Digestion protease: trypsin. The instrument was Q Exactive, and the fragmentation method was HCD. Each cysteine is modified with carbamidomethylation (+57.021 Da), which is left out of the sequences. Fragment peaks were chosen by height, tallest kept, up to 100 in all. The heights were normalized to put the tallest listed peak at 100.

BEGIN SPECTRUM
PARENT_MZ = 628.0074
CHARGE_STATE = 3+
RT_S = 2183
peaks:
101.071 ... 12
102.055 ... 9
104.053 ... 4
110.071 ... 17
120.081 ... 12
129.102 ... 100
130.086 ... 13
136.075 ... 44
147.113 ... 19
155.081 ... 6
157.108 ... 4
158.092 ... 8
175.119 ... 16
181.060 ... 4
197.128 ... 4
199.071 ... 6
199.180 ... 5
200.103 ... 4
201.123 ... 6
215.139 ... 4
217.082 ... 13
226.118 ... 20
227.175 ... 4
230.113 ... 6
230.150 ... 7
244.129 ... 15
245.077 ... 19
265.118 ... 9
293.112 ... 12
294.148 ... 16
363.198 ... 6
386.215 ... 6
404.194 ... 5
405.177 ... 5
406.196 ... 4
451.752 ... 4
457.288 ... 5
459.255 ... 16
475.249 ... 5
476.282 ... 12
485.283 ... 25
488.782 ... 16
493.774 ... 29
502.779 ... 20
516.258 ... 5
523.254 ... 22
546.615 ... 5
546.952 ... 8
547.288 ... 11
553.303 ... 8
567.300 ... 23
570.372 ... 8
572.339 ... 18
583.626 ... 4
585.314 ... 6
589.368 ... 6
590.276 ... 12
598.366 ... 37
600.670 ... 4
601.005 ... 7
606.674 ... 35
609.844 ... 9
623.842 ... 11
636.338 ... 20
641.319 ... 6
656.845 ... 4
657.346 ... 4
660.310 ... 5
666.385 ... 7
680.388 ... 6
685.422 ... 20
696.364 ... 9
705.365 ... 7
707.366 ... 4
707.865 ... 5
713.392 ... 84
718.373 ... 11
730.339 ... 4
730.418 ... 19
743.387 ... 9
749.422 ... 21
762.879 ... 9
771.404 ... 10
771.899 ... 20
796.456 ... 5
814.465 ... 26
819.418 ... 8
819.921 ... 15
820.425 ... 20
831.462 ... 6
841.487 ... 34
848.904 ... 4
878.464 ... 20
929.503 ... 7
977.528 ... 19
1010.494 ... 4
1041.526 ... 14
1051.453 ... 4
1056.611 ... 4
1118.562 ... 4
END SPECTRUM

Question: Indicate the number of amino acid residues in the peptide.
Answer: Residue count: 15.

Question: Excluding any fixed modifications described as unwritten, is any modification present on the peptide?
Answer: Reportable modification: yes; oxidation on M14.

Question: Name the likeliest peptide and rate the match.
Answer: {"RQTVLDKYELLTQM[Oxidation]K": "very high"}

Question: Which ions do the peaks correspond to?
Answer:
- 129.102: y1-H2O+
- 713.392: b6+
- 136.075: imm Y
- 598.366: b5+
- 606.674: prec-CH4SO+++
- 841.487: b7+
- 493.774: b8-H2O++
- 814.465: y7-CH4SO+
- 485.283: b4+
- 567.300: b9++
- 523.254: y4+
- 749.422: y6+
- 685.422: y6-CH4SO+
- 878.464: y7+
- 502.779: b8++
- 636.338: y5+
- 977.528: y8-CH4SO+
- 147.113: y1+
- 572.339: y5-CH4SO+
- 294.148: y2+
- 459.255: y4-CH4SO+
- 1041.526: y8+
- 130.086: y1-NH3+
- 101.071: imm Q
- 623.842: b10++
- 102.055: imm E
- 696.364: b6-NH3+
- 570.372: a5+
- 230.150: y2-CH4SO+
- 386.215: b3+
- 585.314: y9++
- 680.388: b11++
- 405.177: y3-NH3+
- 457.288: a4+
- 404.194: y3-H2O+
- 406.196: int(YEL)
- 104.053: imm M

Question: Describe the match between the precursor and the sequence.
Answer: m/z (calc) = 628.0083; error = -1.4 ppm.

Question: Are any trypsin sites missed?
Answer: The number of missed sites is 2: after R1 and K7.